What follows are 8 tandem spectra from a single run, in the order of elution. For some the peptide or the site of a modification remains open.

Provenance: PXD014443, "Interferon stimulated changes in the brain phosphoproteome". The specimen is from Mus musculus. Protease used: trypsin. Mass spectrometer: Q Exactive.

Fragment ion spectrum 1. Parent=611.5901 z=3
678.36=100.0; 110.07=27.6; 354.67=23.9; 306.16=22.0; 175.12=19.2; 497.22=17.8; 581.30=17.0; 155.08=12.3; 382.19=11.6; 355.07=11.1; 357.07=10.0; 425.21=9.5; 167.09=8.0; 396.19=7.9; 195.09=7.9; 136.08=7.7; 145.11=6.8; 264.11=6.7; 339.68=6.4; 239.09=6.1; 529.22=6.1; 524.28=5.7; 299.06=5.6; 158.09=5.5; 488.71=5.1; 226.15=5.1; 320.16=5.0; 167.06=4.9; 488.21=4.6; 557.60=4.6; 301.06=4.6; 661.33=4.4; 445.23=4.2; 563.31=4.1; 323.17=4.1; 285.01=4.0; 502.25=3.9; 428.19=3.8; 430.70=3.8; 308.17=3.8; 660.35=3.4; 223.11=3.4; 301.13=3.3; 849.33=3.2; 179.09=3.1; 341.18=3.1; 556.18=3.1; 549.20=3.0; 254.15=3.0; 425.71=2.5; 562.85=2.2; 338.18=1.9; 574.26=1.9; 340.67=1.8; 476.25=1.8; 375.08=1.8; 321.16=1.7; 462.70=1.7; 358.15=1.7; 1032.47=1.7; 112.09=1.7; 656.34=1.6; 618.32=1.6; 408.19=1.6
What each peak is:
- y_1 +R, 175.12
- y_2 +Y, 338.18
- y_3 +S, 425.21
- y_4 +V, 524.28
- y_5 +G, 581.30
- y_6 +P, 678.36
- y_6++, 339.68
- b_1 +[+144.1021]-Y, 308.17
- b_2 +H, 445.23
- b_3 +G, 502.25
- b_4++ +H, 320.16
- y_1-NH3, 158.09
- y_2-NH3, 321.16
- y_3-NH3, 408.19
- y_6-H2O, 660.35
- y_6-NH3, 661.33
- b_5-H3PO4++, 354.67
- b_6-H3PO4++, 428.19
- b_8-H3PO4++, 529.22
- int. PG, 155.08
- int. HG-CO, 167.09
- int. HG, 195.09
- int. PGV, 254.15
- int. PGVS, 341.18
- imm H, 110.07
- imm R-NH3, 112.09
- imm Y, 136.08
- whole tag, 145.11
Top candidate: [+144.1021]-YHGHS[+79.9663]M[+15.9949]SDPGVSYR (prob. 98%)

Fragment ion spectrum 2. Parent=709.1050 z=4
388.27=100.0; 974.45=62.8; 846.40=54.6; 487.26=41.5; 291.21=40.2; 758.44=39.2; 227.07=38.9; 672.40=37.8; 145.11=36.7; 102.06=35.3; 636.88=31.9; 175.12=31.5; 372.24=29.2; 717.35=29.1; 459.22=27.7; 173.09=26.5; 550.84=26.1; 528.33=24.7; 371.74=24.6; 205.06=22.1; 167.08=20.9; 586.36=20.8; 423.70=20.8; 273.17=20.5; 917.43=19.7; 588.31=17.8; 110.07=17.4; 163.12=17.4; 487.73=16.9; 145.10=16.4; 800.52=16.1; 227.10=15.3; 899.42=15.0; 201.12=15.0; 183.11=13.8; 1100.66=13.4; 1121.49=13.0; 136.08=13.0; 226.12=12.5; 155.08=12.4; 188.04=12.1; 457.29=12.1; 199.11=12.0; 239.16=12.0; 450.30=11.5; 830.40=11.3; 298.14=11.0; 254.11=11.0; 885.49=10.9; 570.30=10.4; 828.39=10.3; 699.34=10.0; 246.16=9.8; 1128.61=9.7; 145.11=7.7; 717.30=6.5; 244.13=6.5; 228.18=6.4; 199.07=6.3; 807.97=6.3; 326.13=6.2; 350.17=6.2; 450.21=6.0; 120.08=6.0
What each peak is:
- y_1 +K[+144.1021], 291.21
- y_2 +P, 388.27
- b_1 +[+144.1021]-Q, 273.17
- b_2 +V, 372.24
- b_3 +D, 487.26
- b_4 +T, 588.31
- b_5 +E, 717.35
- b_6 +E, 846.40
- b_7 +A, 917.43
- b_8 +G, 974.45
- b_9 +M[+15.9949], 1121.49
- y_3-H3PO4, 457.29
- y_4-H3PO4, 528.33
- y_5-H3PO4, 800.52
- y_6-H3PO4++, 450.30
- y_8-H3PO4, 1100.66
- y_8-H3PO4++, 550.84
- y_9-H3PO4++, 586.36
- y_10-H3PO4++, 636.88
- y_11-H3PO4++, 672.40
- y_13-H3PO4++, 758.44
- y_14-H3PO4++, 807.97
- b_4-H2O, 570.30
- b_5-H2O, 699.34
- b_6-H2O, 828.39
- b_7-H2O, 899.42
- int. TA-CO, 145.10
- int. TA-H2O, 155.08
- int. TA, 173.09
- int. VT-H2O, 183.11
- int. VT, 201.12
- int. GM[+15.9949], 205.06
- int. TAA-H2O, 226.12
- int. TAA, 244.13
- imm E, 102.06
- whole tag, 145.11
Top candidate: [+144.1021]-QVDTEEAGM[+15.9949]VTAATASNVK[+144.1021]AS[+79.9663]PK[+144.1021] (prob. 99%)

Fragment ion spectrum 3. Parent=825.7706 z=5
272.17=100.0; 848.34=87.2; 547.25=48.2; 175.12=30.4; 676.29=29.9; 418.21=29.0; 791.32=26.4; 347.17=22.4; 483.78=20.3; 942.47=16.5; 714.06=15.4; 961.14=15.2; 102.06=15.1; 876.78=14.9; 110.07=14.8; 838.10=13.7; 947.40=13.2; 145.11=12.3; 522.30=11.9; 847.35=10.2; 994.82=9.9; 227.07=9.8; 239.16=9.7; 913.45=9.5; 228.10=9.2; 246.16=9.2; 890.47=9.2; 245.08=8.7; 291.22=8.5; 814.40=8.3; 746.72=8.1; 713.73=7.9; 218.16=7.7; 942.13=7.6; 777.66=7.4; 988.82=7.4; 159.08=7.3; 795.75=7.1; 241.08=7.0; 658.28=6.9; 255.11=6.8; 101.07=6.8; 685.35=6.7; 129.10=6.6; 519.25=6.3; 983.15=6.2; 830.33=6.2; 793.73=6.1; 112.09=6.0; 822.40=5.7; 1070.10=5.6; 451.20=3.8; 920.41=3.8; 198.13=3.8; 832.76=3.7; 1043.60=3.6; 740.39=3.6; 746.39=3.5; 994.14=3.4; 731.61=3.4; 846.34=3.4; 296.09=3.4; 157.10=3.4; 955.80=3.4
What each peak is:
- y_1 +R, 175.12
- y_2 +P, 272.17
- y_6, 822.40
- y_16+++, 746.39
- b_2 +[+144.1021]-SD, 347.17
- b_3 +A, 418.21
- b_4 +E, 547.25
- b_5 +E, 676.29
- b_6 +D, 791.32
- b_7 +G, 848.34
- b_8 +V, 947.40
- y_8-H3PO4++, 483.78
- y_14-H3PO4++, 890.47
- y_16-H3PO4++, 1070.10
- b_5-H2O, 658.28
- b_7-H2O, 830.33
- a_4, 519.25
- int. GV-CO, 129.10
- int. GV, 157.10
- int. TG, 159.08
- int. ED-H2O, 227.07
- int. ED, 245.08
- int. PK[+144.1021]AEED, 814.40
- imm Q, 101.07
- imm E, 102.06
- imm R-NH3, 112.09
- whole tag, 145.11
- y_16+++ isotope, 746.72
Top candidate: [+144.1021]-SDAEEDGVTGS[+79.9663]QDEEDSK[+144.1021]PK[+144.1021]AEEDEILNRS[+79.9663]PR (prob. 50%); or [+144.1021]-SDAEEDGVT[+79.9663]GSQDEEDSK[+144.1021]PK[+144.1021]AEEDEILNRS[+79.9663]PR (prob. 30%); or [+144.1021]-SDAEEDGVTGSQDEEDS[+79.9663]K[+144.1021]PK[+144.1021]AEEDEILNRS[+79.9663]PR (prob. 5%)
The site of the modification is ambiguous.

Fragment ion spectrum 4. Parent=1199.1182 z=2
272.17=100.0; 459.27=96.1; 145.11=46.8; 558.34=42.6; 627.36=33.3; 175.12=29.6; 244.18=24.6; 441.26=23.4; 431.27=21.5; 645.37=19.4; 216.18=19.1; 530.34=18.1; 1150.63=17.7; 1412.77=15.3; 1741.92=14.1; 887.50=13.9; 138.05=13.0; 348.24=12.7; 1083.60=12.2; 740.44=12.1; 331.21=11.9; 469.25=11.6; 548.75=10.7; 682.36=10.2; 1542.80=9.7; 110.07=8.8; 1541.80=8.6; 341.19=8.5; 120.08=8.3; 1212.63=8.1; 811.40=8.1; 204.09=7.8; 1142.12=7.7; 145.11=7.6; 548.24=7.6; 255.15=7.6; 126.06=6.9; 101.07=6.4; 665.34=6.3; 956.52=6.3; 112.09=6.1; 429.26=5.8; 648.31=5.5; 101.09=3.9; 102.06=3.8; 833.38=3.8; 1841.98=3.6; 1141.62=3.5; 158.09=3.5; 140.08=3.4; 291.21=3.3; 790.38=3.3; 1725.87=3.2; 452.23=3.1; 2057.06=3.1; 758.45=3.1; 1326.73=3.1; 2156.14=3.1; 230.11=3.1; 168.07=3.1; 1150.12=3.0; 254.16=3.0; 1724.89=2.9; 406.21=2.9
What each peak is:
- y_1 +R, 175.12
- y_2 +P, 272.17
- b_1 +[+144.1021]-V, 244.18
- b_2 +S, 331.21
- b_3 +Q, 459.27
- b_4 +V, 558.34
- b_5 +S, 645.37
- b_6 +L, 758.45
- b_7 +E, 887.50
- y_1-NH3, 158.09
- y_2-H2O, 254.16
- y_2-NH3, 255.15
- y_3-H3PO4, 341.19
- y_4-H3PO4, 469.25
- y_6-H3PO4, 682.36
- y_7-H3PO4, 811.40
- y_8-H3PO4, 1083.60
- y_11-H3PO4, 1412.77
- y_12-H3PO4, 1541.80
- y_14-H3PO4, 1741.92
- b_3-H2O, 441.26
- b_5-H2O, 627.36
- b_6-H2O, 740.44
- b_8-H2O, 956.52
- a_1, 216.18
- a_3, 431.27
- a_4, 530.34
- precursor-H3PO4++, 1150.12
- imm Q, 101.07
- imm E, 102.06
- imm R-NH3, 112.09
- whole tag, 145.11
- y_12-H3PO4 isotope, 1542.80
Top candidate: [+144.1021]-VSQVSLESLEK[+144.1021]ENVQS[+79.9663]PR (prob. 99%)

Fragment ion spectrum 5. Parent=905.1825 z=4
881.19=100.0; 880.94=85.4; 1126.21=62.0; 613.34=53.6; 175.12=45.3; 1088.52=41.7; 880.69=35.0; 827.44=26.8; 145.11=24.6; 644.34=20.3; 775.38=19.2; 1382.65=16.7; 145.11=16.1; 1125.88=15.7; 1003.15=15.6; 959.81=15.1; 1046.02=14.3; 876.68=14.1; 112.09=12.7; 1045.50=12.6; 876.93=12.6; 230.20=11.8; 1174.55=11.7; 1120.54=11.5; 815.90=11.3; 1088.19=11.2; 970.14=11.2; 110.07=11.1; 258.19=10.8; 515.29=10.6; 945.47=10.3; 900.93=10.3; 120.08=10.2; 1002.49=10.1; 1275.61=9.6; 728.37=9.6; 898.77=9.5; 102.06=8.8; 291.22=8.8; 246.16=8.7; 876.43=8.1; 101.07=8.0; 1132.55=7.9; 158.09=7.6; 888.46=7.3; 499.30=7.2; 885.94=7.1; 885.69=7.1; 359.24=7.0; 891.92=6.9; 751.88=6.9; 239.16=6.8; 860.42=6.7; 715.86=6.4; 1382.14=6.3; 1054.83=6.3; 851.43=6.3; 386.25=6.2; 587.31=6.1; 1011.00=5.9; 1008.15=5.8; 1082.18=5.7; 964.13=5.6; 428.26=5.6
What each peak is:
- y_1 +R, 175.12
- y_2 +A, 246.16
- y_3 +L, 359.24
- b_1 +[+144.1021]-L, 258.19
- b_2 +Q, 386.25
- b_3 +E, 515.29
- b_4 +E, 644.34
- b_5 +M, 775.38
- b_6 +L, 888.46
- b_10++, 715.86
- b_12++ +AE, 815.90
- y_1-NH3, 158.09
- y_4-H3PO4, 428.26
- y_5-H3PO4, 499.30
- y_6-H3PO4, 613.34
- y_7-H3PO4, 728.37
- y_8-H3PO4, 827.44
- y_15-H3PO4++, 851.43
- y_17-H3PO4++, 945.47
- y_19-H3PO4++, 1045.50
- y_21-H3PO4++, 1174.55
- a_1, 230.20
- precursor-H3PO4++++, 880.69
- precursor-NH3++++, 900.93
- imm Q, 101.07
- imm E, 102.06
- imm R-NH3, 112.09
- imm F, 120.08
- whole tag, 145.11
- precursor-H3PO4++++ isotope, 880.94
- precursor-H3PO4++++ 2nd isotope, 881.19
Top candidate: [+144.1021]-LQEEMLQREEAESTLQSFRQDVDNAS[+79.9663]LAR (prob. 99%)

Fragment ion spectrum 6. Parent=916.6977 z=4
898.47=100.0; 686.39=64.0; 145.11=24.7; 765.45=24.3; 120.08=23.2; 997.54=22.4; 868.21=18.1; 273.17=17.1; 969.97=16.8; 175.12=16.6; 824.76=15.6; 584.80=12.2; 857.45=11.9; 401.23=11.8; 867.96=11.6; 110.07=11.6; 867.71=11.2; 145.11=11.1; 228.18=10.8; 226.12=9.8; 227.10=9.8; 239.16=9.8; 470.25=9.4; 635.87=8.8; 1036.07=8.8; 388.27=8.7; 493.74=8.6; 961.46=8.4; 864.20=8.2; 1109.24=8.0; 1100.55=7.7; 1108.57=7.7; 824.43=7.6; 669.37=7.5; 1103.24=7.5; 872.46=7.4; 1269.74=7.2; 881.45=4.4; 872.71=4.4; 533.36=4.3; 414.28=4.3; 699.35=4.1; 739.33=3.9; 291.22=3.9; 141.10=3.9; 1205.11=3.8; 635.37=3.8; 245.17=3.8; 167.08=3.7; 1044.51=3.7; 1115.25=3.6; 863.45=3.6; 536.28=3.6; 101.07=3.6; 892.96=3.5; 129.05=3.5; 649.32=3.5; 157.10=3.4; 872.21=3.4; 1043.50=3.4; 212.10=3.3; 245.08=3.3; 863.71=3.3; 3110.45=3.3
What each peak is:
- y_1 +R, 175.12
- y_7, 686.39
- y_9 +PD, 898.47
- y_10 +V, 997.54
- y_11 +K[+144.1021], 1269.74
- y_11++, 635.37
- y_13++ +FL, 765.45
- y_18++, 1036.07
- b_1 +[+144.1021]-Q, 273.17
- b_2 +Q, 401.23
- y_7-NH3, 669.37
- y_9-NH3, 881.45
- b_3-H3PO4, 470.25
- b_8-H3PO4++, 493.74
- a_1, 245.17
- int. GV, 157.10
- int. PE, 227.10
- int. FLK[+144.1021], 533.36
- imm Q, 101.07
- imm F, 120.08
- whole tag, 145.11
Top candidate: [+144.1021]-QQS[+79.9663]TGSDRLSQT[+79.9663]PESLDFLK[+144.1021]VPDQGVAGVR (prob. 50%); or [+144.1021]-QQS[+79.9663]TGSDRLS[+79.9663]QTPESLDFLK[+144.1021]VPDQGVAGVR (prob. 20%)
The site of the modification is ambiguous.

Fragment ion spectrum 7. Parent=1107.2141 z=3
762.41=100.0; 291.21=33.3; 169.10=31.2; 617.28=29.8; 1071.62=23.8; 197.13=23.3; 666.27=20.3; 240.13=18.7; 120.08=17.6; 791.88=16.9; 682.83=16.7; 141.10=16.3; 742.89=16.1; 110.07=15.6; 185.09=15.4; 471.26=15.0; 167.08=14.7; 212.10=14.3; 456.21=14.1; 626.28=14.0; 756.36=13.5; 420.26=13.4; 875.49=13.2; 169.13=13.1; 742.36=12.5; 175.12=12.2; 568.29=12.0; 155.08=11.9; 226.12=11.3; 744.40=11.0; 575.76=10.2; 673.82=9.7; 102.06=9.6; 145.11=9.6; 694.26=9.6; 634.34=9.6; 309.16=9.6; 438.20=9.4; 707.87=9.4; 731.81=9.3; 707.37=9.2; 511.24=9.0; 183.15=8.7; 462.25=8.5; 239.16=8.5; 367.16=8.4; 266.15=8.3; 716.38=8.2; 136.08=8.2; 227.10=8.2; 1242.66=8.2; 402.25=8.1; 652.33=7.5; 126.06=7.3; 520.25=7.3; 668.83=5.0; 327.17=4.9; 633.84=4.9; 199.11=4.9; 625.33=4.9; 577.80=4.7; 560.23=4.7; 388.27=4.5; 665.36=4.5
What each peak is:
- y_1 +K[+144.1021], 291.21
- y_2 +E, 420.26
- y_5 +SSA, 665.36
- y_6 +P, 762.41
- y_7 +I, 875.49
- y_9 +PV, 1071.62
- b_8++, 560.23
- b_11++ +ETL, 731.81
- y_2-H2O, 402.25
- y_6-H2O, 744.40
- y_23-H3PO4++, 1242.66
- b_8-H3PO4++, 511.24
- b_9-H3PO4++, 575.76
- b_10-H3PO4++, 626.28
- b_10-H2O++, 666.27
- b_11-H3PO4++, 682.83
- b_12-H3PO4++, 756.36
- b_13-H3PO4++, 791.88
- int. PA-CO, 141.10
- int. PS-H2O, 167.08
- int. PA, 169.10
- int. PV-CO, 169.13
- int. PS, 185.09
- int. PV, 197.13
- int. EP-CO, 199.11
- int. EP, 227.10
- int. PAA, 240.13
- int. PAAS, 327.17
- int. PAASE, 456.21
- imm E, 102.06
- imm F, 120.08
- whole tag, 145.11
Top candidate: [+144.1021]-RRGS[+79.9663]GS[+79.9663]VDETLFALPAASEPVIPSSAEK[+144.1021] (prob. 80%); or [+144.1021]-RRGSGS[+79.9663]VDET[+79.9663]LFALPAASEPVIPSSAEK[+144.1021] (prob. 5%)
The site of the modification is ambiguous.

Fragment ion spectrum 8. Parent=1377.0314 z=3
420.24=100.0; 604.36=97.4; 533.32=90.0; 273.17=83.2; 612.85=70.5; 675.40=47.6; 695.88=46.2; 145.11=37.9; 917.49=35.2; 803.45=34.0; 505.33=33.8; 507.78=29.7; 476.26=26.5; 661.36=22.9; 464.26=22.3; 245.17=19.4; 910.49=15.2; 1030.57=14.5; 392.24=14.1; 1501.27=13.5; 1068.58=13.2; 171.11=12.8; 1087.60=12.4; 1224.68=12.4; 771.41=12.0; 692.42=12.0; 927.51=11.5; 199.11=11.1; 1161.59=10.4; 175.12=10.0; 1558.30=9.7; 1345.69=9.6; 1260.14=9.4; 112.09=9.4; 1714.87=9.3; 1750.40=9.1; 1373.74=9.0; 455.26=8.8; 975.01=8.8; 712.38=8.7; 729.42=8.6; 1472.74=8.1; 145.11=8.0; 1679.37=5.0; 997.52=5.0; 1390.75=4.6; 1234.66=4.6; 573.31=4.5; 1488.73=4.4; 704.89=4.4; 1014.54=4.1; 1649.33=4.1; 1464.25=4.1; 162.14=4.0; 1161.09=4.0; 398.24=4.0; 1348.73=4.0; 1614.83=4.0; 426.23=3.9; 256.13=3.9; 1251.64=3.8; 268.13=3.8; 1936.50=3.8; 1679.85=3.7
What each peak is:
- y_1 +R, 175.12
- y_4 +PFG, 476.26
- y_6 +PR, 729.42
- y_8 +PT, 927.51
- y_8++, 464.26
- y_9 +S, 1014.54
- y_9++, 507.78
- y_11 +PL, 1224.68
- y_11++, 612.85
- y_13 +PS[+79.9663], 1488.73
- b_1 +[+144.1021]-Q, 273.17
- b_2 +F, 420.24
- b_3 +I, 533.32
- b_4 +A, 604.36
- b_5 +A, 675.40
- b_6 +Q, 803.45
- b_7 +N, 917.49
- b_8 +L, 1030.57
- b_9 +G, 1087.60
- y_6-NH3, 712.38
- y_8-NH3, 910.49
- y_8-H2O++, 455.26
- y_9-NH3, 997.52
- y_13-H3PO4, 1390.75
- y_13-H3PO4++, 695.88
- y_19-H3PO4++, 975.01
- y_23-H3PO4++, 1161.09
- y_25-H3PO4++, 1260.14
- y_31-H3PO4++, 1501.27
- y_33-H3PO4++, 1614.83
- a_1, 245.17
- a_2, 392.24
- a_3, 505.33
- int. LG, 171.11
- int. PT, 199.11
- int. PAS, 256.13
- int. PASGL, 426.23
- imm R-NH3, 112.09
- whole tag, 145.11
- y_23-H3PO4++ isotope, 1161.59
Top candidate: [+144.1021]-QFIAAQNLGPASGLPTPTSSPSSSSLPS[+79.9663]PLSPTPRPFGR (prob. 98%)